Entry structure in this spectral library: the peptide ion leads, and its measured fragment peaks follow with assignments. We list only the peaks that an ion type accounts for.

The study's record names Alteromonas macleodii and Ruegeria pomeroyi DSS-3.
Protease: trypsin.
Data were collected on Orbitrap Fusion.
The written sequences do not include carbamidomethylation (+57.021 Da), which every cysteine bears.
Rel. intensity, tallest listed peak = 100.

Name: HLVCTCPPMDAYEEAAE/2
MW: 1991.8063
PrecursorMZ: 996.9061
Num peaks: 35
201.086 6 y2-H2O+
207.112 4 AY-CO internal
219.097 25 y2+
223.155 6 a2+
235.108 4 AY internal
241.080 5 EE-H2O internal
251.149 23 b2+
259.091 26 EE internal
265.117 8 YE-CO internal
293.112 26 YE internal
312.119 13 EEA-H2O internal
326.154 6 PPM internal
330.128 8 EEA internal
332.206 18 b3-H2O+
350.218 21 b3+
364.148 5 AYE internal
401.165 5 y4-H2O+
415.163 4 PMDA internal
422.158 17 YEE internal
441.180 63 PPMD internal
510.248 12 b4+
512.216 26 PPMDA internal
593.283 5 b5-H2O+
606.253 6 b10++
611.296 15 b5+
641.771 22 b11++
743.326 13 a6+
753.310 26 b6-H2O+
771.326 100 b6+
1096.466 15 b9+
1204.481 5 y11-H2O+
1211.508 21 b10+
1222.498 18 y11+
1282.537 61 b11+
1445.601 24 b12+
How sure: 0.99